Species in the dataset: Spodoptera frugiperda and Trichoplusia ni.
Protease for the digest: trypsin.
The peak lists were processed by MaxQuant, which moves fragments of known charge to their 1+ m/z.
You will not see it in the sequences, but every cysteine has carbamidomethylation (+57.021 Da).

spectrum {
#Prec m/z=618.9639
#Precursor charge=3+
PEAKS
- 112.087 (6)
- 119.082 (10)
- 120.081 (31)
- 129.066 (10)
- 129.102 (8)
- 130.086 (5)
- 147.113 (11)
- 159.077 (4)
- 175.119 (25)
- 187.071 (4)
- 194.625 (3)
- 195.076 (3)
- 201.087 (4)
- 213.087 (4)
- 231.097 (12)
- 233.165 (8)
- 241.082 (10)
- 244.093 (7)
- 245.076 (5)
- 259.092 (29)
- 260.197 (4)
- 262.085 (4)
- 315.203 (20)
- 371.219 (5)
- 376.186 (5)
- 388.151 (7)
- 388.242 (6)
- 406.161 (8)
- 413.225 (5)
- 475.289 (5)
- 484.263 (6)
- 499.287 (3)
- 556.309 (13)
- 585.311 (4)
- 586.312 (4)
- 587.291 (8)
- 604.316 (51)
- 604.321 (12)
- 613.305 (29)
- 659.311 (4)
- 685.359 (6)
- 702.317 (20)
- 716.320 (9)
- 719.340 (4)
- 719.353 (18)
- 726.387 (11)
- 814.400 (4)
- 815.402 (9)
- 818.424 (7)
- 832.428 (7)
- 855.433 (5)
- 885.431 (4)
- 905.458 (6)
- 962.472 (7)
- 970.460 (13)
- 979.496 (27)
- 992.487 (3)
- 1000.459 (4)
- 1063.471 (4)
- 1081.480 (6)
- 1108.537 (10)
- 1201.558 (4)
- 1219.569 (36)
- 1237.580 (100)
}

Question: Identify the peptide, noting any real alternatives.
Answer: RQQAELEDAEEGPSPAK [very strong, 99%]

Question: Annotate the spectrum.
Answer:
imm. R-NH3 112.087
y1-H2O 129.102
y1-NH3 130.086
y1 147.113
y3 315.203
b3 413.225
b4 484.263
y5 499.287
y6 556.309
a5 585.311
b5 613.305
b6 726.387
y8 814.400
b7 855.433
y9 885.431
b8 970.460
y10 1000.459

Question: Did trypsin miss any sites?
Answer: Missed after R1; count 1.

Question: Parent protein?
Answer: Bystin (LOC118262385, A0A9R0CUB5, Spodoptera frugiperda), residues 61 to 77; the same sequence is also encoded elsewhere (other genes: 1).